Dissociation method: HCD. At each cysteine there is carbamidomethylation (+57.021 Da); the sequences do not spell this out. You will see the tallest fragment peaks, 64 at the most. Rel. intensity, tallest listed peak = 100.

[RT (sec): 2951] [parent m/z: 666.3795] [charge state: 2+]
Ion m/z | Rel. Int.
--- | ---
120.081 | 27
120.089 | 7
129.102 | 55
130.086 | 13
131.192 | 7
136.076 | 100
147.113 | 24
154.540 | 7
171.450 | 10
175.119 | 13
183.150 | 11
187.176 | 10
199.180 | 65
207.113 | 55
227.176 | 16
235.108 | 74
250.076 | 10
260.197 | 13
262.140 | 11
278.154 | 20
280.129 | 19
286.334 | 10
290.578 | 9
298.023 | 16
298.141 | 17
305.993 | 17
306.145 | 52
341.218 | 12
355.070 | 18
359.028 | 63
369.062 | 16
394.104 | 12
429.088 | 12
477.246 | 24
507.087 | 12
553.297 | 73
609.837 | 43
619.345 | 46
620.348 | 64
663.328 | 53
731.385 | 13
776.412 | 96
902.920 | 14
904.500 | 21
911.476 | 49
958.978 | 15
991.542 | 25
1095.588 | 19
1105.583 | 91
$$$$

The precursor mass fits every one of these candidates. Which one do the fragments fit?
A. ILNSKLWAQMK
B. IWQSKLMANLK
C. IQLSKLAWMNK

The answer is A. The matched b and y ions number 12 for A, 3 for B and 2 for C.

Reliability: almost certain
Fragment ions: 776.41 is y6 | 1105.58 is y9 | 553.30 is y9^2+ | 199.18 is a2 | 129.10 is y1-18 | 663.33 is y5 | 609.84 is y10^2+ | 991.54 is y8 | 477.25 is y4 | 147.11 is y1 | 904.50 is y7 | 278.15 is y2 | 227.18 is b2 | 130.09 is y1-17 | 341.22 is b3